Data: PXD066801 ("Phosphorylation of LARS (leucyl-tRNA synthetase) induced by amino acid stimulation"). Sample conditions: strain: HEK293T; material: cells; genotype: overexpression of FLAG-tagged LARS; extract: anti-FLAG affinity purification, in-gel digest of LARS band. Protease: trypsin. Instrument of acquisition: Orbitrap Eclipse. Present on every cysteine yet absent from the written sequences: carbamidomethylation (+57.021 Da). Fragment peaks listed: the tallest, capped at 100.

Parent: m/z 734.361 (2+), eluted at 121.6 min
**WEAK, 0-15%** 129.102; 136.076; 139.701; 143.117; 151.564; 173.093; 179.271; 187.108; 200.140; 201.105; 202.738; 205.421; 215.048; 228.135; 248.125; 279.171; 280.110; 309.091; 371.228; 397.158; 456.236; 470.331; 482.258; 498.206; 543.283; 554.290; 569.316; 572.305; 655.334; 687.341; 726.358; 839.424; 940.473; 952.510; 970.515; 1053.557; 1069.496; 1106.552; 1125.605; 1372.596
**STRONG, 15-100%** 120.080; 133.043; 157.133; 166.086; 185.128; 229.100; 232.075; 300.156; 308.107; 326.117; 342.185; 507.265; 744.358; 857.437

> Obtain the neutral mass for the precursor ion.
Neutral mass = 2 × (m/z − 1.00728) = 1466.707 Da.

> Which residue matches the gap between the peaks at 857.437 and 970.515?
With a residue mass of 113.084, leucine or isoleucine (L/I) matches the gap of 113.078.

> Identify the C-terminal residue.
F (phenylalanine).

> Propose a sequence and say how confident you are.
ALDVGSGSGILTACF
Confidence in the match: secure

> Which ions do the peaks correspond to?
120.080 (imm F); 133.043 (imm C(cam)); 157.133 (a2); 166.086 (y1); 173.093 (int TA); 185.128 (b2); 232.075 (int AC); 300.156 (b3); 308.107 (y2-H2O); 326.117 (y2); 371.228 (int SGIL); 397.158 (y3); 456.236 (b5); 498.206 (y4); 543.283 (b6); 687.341 (b8); 744.358 (b9); 839.424 (b10-H2O); 857.437 (b10); 952.510 (b11-H2O); 970.515 (b11); 1053.557 (b12-H2O); 1069.496 (y11)

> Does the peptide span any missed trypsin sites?
None were missed.

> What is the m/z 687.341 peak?
Peak m/z 687.341 -> b8: the first 8 residues (ALDVGSGS), charge 1+.

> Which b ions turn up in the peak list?
b2, b3, b5, b6, b8, b9, b10 and b11.

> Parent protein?
Protein-L-isoaspartate(D-aspartate) O-methyltransferase (PCMT1, P22061), residues 82 to 96.